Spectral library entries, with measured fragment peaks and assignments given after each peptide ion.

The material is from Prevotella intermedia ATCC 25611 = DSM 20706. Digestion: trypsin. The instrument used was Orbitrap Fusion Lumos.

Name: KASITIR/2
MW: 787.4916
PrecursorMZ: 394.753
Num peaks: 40
84.080 999 imm K-NH3
85.064 36
86.096 128 imm L/I
101.107 87 a1
102.091 35
110.071 97
129.102 760
130.086 57
136.076 204
147.113 46
155.118 143
158.092 37 y1-NH3
175.119 180 y1
178.245 46
182.129 34 b2-H2O
183.113 75 b2-NH3
187.144 45 int(IT-CO)
200.139 54 b2
215.139 53 int(IT)
223.155 33
235.144 107
266.161 36
271.176 51 y2-NH3
284.172 68
288.203 51 y2
372.224 61 y3-NH3
386.240 66 precursor-NH3++
389.251 117 y3
502.335 103 y4
525.314 55
544.184 77
546.291 33
571.356 35 y5-H2O
589.367 742 y5
615.258 59
624.384 36
642.393 71 y6-H2O
660.405 973 y6
670.389 88
674.381 35
Conf.: 99%

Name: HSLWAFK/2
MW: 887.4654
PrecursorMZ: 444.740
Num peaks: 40
84.080 159 imm K-NH3
86.096 201 imm L/I
110.071 999 imm H
120.081 532 imm F
129.102 363 y1-H2O
130.065 76
130.086 307 y1-NH3
136.076 97
147.113 456 y1
152.082 33
159.092 90 imm W
183.149 84
225.098 269 b2
241.112 33
269.107 60
290.161 51
294.182 204 y2
338.183 85 b3
365.219 112 y3
371.208 45 int(LWA)
378.704 40
387.204 66 int(SLW)
435.734 93 precursor-H2O++
458.240 65 int(SLWA)
466.239 32
486.293 61
496.266 38 a4
524.262 69 b4
551.299 59 y4
563.258 36
567.305 64 a5
577.288 92 b5-H2O
595.299 260 b5
619.341 67
649.356 53
664.383 48 y5
678.284 74
724.357 33 b6-H2O
751.414 180 y6
761.399 33
Conf.: 99%

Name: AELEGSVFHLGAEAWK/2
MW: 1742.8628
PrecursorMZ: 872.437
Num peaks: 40
129.102 132 y1-H2O
130.086 165 y1-NH3
147.113 310 y1
159.092 412 imm W
173.092 306 a2
201.087 999 b2
243.134 201 int(EL)
300.156 113 int(LEG)
314.172 324 b3
333.193 360 y2
404.230 190 y3
579.289 110
651.337 107 y12++
651.838 145 y12++ 13C
661.331 464 y6
716.358 109
726.358 115
772.399 147 y14++
772.901 226 y14++ 13C
774.415 396 y7
898.443 127
911.474 420 y8
969.480 121
970.469 236 b9
1058.542 473 y9
1083.546 133 b10
1140.568 113 b11
1157.606 145 y10
1158.613 150 y10 13C
1211.607 115 b12
1212.608 117 b12 13C
1245.643 128
1301.663 352 y12
1302.666 435 y12 13C
1340.649 111 b13
1341.649 131 b13 13C
1411.685 152 b14
1412.689 230 y13-H2O
1430.705 186 y13
1431.708 242 y13 13C
Conf.: 99%